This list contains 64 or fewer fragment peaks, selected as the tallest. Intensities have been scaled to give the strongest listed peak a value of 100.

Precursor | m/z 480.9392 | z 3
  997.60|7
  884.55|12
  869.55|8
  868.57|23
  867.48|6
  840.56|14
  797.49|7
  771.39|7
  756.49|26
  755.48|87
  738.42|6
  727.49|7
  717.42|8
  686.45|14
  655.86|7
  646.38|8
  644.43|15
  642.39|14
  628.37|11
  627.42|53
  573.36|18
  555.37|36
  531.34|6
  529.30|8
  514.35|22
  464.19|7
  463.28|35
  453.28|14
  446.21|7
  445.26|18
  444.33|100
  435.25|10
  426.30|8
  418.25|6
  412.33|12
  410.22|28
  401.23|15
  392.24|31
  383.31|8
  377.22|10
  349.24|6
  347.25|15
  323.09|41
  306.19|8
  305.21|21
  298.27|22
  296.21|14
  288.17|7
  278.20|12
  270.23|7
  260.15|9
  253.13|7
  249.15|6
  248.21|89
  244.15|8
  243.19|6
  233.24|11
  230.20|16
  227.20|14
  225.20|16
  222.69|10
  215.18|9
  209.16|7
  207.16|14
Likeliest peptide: LLREDQLEPVTK
Probability: 99%
Chemical formula: C63H109N17O21 | Error: -1.8 ppm | Intensity explained: 52% | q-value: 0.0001 | Protein: Helicase ARIP4 (RAD54L2, Q9Y4B4) | Location: 116-127 | Order not fixed by the main ion series: E4-D5, T11-K12
What each peak is: 209.16 b2-H2O, 222.69 y4²⁺, 227.20 b2, 230.20 y2-H2O, 248.21 y2, 347.25 y3, 383.31 b3, 435.25 b7²⁺, 444.33 y4, 445.26 y4 13C, 555.37 y5-H2O, 573.36 y5, 627.42 b5, 628.37 b5 13C, 686.45 y6, 738.42 b6-NH3, 755.48 b6, 756.49 b6 13C, 797.49 y7-NH3, 868.57 b7, 869.55 b7 13C, 997.60 b8

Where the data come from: Organism: Homo sapiens. Enzymatic digestion was performed using trypsin. Acquired with HCD fragmentation. Fragment masses are of low resolution, good to about 0.5 m/z.